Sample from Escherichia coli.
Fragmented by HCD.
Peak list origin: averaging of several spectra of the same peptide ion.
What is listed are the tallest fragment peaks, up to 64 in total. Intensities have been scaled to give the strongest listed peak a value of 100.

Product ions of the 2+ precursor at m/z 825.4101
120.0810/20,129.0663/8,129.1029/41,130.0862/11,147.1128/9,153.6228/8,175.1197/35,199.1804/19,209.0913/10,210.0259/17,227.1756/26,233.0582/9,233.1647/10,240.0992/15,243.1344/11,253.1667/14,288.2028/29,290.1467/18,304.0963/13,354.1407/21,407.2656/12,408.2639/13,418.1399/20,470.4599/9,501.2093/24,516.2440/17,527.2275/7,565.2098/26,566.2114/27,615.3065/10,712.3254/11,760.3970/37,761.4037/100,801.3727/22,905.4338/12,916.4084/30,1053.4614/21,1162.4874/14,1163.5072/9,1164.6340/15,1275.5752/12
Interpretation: ILLEQHN(deam)GEVPEDR
Certainty: firm, 99%
Bond coverage: 8 of 13
Assignments:
  175.1197 y1
  199.1804 a2
  227.1756 b2
  290.1467 y2
  516.2440 y4
  527.2275 y9(2+)
  615.3065 y5
  712.3254 y12(2+)
  801.3727 y7
  916.4084 y8
  1053.4614 y9
  1163.5072 y10-H2O